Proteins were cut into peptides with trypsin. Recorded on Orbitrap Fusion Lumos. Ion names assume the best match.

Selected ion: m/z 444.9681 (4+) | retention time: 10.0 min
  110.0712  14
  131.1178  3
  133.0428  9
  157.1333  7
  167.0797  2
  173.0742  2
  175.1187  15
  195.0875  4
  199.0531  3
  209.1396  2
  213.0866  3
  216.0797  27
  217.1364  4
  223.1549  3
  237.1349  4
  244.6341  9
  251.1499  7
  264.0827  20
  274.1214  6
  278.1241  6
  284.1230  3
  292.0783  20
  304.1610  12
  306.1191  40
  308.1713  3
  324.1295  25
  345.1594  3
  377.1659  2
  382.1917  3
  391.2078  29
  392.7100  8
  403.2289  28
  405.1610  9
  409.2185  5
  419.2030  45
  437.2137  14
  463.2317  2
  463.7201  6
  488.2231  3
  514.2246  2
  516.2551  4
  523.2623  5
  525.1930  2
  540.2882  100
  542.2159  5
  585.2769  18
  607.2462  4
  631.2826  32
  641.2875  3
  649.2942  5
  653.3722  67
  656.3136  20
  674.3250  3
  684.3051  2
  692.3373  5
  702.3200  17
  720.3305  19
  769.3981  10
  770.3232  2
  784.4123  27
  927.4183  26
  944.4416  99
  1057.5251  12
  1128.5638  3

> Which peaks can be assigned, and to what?
m/z 175.12: y1 +R
m/z 304.16: y2 +E
m/z 403.23: y3 +V
m/z 540.29: y4 +H
m/z 653.37: y5 +I
m/z 784.41: y6 +M
m/z 392.71: y6++
m/z 944.44: y7 +C(cam)
m/z 1057.53: y8 +I
m/z 1128.56: y9 +A
m/z 324.13: b3 +EGH
m/z 437.21: b4 +L
m/z 649.29: b6 +PD
m/z 720.33: b7 +A
m/z 523.26: y4-NH3
m/z 927.42: y7-NH3
m/z 463.72: y7-H2O++
m/z 306.12: b3-H2O
m/z 419.20: b4-H2O
m/z 516.26: b5-H2O
m/z 631.28: b6-H2O
m/z 702.32: b7-H2O
m/z 488.22: b9-H2O++
m/z 409.22: a4
m/z 692.34: a7
m/z 195.09: int(GH)
m/z 209.14: int(HV-CO)
m/z 213.09: int(PD)
m/z 223.15: int(HL-CO)
m/z 237.13: int(HV)
m/z 251.15: int(HL)
m/z 264.08: int(C(cam)M-CO)
m/z 274.12: int(IC(cam))
m/z 284.12: int(PDA)
m/z 292.08: int(C(cam)M)
m/z 308.17: int(GHL)
m/z 345.16: int(AIC(cam))
m/z 382.19: int(MIH)
m/z 405.16: int(IC(cam)M)
m/z 463.23: int(HLPD)
m/z 110.07: immonium H
m/z 133.04: immonium C(cam)

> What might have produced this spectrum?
{"EGHLPDAIC(cam)MIHVER": "confident, 99%"}

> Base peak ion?
What appears at m/z 540.2882 is y4, namely the last 4 residues (HVER), charge 1+.